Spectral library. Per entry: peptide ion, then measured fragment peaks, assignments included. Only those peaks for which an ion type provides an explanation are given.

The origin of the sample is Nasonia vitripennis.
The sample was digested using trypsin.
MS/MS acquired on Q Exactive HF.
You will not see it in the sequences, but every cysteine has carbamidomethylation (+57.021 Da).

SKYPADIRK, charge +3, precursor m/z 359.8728
  <mz>84.081</mz><i>53</i> K-NH3 immonium
  <mz>86.097</mz><i>69</i> L/I immonium
  <mz>129.102</mz><i>100</i> y1-H2O
  <mz>130.086</mz><i>19</i> y1-NH3
  <mz>136.076</mz><i>21</i> Y immonium
  <mz>147.113</mz><i>56</i> y1
  <mz>208.653</mz><i>23</i> y3++
  <mz>216.134</mz><i>14</i> b2
  <mz>303.215</mz><i>6</i> y2
  <mz>350.211</mz><i>40</i> y6++
  <mz>379.196</mz><i>12</i> b3
  <mz>416.297</mz><i>17</i> y3
  <mz>431.743</mz><i>12</i> y7++
  <mz>602.364</mz><i>12</i> y5
  <mz>699.415</mz><i>11</i> y6
Reliability: 0.99

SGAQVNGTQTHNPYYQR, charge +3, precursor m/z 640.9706
  <mz>136.076</mz><i>12</i> Y immonium
  <mz>145.060</mz><i>45</i> b2
  <mz>175.119</mz><i>31</i> y1
  <mz>200.103</mz><i>34</i> AQ internal
  <mz>216.097</mz><i>52</i> b3
  <mz>257.123</mz><i>6</i> GAQ internal
  <mz>303.176</mz><i>9</i> y2
  <mz>327.129</mz><i>11</i> b4-NH3
  <mz>344.155</mz><i>39</i> b4
  <mz>443.224</mz><i>12</i> b5
  <mz>466.246</mz><i>19</i> y3
  <mz>489.227</mz><i>11</i> y7++
  <mz>595.278</mz><i>6</i> y9-NH3++
  <mz>629.301</mz><i>11</i> y4
  <mz>682.822</mz><i>37</i> y11++
  <mz>726.355</mz><i>100</i> y5
  <mz>730.831</mz><i>11</i> y12-H2O++
  <mz>731.330</mz><i>26</i> y12-NH3++
  <mz>739.842</mz><i>93</i> y12++
  <mz>780.866</mz><i>15</i> y13-NH3++
  <mz>789.374</mz><i>63</i> y13++
  <mz>840.398</mz><i>56</i> y6
  <mz>844.394</mz><i>11</i> y14-H2O++
  <mz>844.895</mz><i>36</i> y14-NH3++
  <mz>977.457</mz><i>33</i> y7
  <mz>1078.504</mz><i>28</i> y8
  <mz>1206.572</mz><i>11</i> y9
Reliability: 0.99